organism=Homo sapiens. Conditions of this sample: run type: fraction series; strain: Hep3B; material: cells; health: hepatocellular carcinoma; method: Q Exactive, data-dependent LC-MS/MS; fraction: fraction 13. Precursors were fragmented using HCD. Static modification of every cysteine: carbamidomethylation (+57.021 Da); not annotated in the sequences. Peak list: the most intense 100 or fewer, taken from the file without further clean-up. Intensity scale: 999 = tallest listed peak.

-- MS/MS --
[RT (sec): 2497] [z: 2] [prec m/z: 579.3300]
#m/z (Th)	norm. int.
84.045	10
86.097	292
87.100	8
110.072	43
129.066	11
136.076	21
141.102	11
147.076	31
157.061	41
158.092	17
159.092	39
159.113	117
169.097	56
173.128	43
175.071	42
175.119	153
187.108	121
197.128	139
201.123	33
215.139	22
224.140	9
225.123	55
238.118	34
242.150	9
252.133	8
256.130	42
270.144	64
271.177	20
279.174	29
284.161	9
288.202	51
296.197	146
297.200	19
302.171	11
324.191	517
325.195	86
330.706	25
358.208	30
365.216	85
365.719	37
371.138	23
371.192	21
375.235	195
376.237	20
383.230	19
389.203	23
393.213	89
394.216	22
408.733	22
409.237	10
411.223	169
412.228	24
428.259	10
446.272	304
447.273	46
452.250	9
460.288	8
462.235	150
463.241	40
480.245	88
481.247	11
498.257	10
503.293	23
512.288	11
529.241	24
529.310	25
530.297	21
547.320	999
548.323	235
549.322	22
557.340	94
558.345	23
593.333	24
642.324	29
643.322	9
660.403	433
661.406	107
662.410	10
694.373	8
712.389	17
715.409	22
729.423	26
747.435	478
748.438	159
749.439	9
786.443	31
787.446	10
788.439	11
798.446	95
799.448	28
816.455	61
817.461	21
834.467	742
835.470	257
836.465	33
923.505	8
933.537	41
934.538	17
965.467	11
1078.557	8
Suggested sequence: [Gln->pyro-Glu]-QIVSSITASLR (prob. 0.99)
Calculated monoisotopic mass: 1156.6452 Da | Cleavages seen: 9 of 10 | Precursor neutral mass: 1156.645 Da
Assigned peaks: 547.320 y5, 834.467 y8, 324.191 b3, 747.435 y7, 660.403 y6, 446.272 y4, 86.097 L/I immonium, 835.470 y8 isotope, 548.323 y5 isotope, 375.235 y3, 411.223 b4, 748.438 y7 isotope, 175.119 y1, 296.197 a3, 197.128 a2, 187.108 int(VS), 159.113 int(VS-CO), 661.406 y6 isotope, 393.213 b4-H2O, 480.245 b5-H2O, 325.195 b3 isotope, 365.216 y7-H2O²⁺, 816.455 y8-H2O, 169.097 int(VS-H2O), 225.123 b2, 288.202 y2, 447.273 y4 isotope, 173.128 int(SI-CO), 175.071 int(SS), 933.537 y9, 157.061 int(SS-H2O), 365.719 y7-H2O²⁺ isotope, 201.123 int(SI), 147.076 int(SS-CO), 358.208 y3-NH3, 729.423 y7-H2O, 529.310 y5-H2O, 330.706 y6²⁺, 412.228 b4 isotope, 593.333 b6-H2O, 389.203 int(SSIT), 408.733 y8-H2O²⁺, 215.139 int(IT), 394.216 b4-H2O isotope, 549.322 y5 2nd isotope, 530.297 y5-NH3, 817.461 y8-H2O isotope, 271.177 y2-NH3, 376.237 y3 isotope, 297.200 a3 isotope, 383.230 a4, 158.092 y1-NH3, 712.389 b7, 934.538 y9 isotope, 481.247 b5-H2O isotope, 302.171 int(SIT), 409.237 y8-H2O²⁺ isotope, 498.257 b5, 428.259 y4-H2O, 662.410 y6 2nd isotope, 84.045 a1, 284.161 int(SIT-H2O), 749.439 y7 2nd isotope, 694.373 b7-H2O, 87.100 L/I immonium isotope